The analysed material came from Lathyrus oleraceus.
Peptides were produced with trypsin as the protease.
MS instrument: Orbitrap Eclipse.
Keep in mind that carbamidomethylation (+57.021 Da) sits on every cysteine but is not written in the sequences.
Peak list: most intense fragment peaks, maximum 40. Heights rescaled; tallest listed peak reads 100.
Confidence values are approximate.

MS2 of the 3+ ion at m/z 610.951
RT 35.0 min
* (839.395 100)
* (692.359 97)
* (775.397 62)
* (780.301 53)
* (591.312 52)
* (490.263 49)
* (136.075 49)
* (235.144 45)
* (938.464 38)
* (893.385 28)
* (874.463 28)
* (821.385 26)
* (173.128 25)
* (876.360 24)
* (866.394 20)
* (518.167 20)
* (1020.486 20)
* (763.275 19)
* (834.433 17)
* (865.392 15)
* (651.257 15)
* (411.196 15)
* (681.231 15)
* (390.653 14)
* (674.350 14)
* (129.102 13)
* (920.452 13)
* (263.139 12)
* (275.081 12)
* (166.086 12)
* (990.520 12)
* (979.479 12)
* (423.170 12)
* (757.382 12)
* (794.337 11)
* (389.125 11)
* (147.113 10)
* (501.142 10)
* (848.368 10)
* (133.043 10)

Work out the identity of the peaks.
147.11 y_1 +K | 490.26 y_5 | 591.31 y_6 +T | 692.36 y_7 +T | 839.40 y_8 +M(+15.99) | 938.46 y_9 +V | 866.39 y_15++ | 263.14 b_2 +VY | 423.17 b_3 +C | 651.26 b_5 +NN | 780.30 b_6 +E | 893.39 b_7 +L | 129.10 y_1-H2O | 674.35 y_7-H2O | 775.40 y_8-CH4SO | 821.39 y_8-H2O | 411.20 y_8-H2O++ | 874.46 y_9-CH4SO | 920.45 y_9-H2O | 763.28 b_6-NH3 | 876.36 b_7-NH3 | 235.14 a_2 | 865.39 a_7 | 275.08 int(CN) | 389.13 int(CNN) | 518.17 int(CNNE) | 133.04 Imm-C(cam) | 136.08 Imm-Y

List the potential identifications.
VYCNNELVM(+15.99)TTGGTQK (99%)

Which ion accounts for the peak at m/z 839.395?
The ion y_8 gives the peak at m/z 839.395; it corresponds to the last 8 residues (MTTGGTQK), charge 1+.

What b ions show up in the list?
b2, b3, b5, b6 and b7.